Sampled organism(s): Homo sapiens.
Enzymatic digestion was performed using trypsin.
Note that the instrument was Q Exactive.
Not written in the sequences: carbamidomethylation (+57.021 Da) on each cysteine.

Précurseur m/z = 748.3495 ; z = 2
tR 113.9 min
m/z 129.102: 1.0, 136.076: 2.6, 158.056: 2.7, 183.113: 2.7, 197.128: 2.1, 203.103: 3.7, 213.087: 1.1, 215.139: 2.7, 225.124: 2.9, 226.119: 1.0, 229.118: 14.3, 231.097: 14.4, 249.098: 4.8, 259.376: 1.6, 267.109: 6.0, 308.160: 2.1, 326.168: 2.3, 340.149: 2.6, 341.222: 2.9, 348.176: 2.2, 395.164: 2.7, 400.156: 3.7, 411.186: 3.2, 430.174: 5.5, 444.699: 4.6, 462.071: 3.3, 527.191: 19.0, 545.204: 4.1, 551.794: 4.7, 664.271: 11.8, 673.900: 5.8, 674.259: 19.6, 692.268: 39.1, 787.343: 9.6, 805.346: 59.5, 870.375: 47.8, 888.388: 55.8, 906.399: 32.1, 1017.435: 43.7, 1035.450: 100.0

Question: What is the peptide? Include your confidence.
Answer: EHYDFLTELTEV - 99%

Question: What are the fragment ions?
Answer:
  348.176 y3
  267.109 b2
  430.174 b3
  545.204 b4
  692.268 b5
  805.346 b6
  906.399 b7
  1035.450 b8
  229.118 y2-H2O
  249.098 b2-H2O
  527.191 b4-H2O
  674.259 b5-H2O
  787.343 b6-H2O
  888.388 b7-H2O
  444.699 b7-H2O++
  1017.435 b8-H2O
  664.271 a5
  197.128 LT-H2O internal
  203.103 TE-CO internal
  213.087 TE-H2O internal
  215.139 LT internal
  231.097 TE internal
  136.076 Imm-Y

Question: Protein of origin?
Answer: Metalloreductase STEAP4 (STEAP4, Q687X5), residues 84 to 95.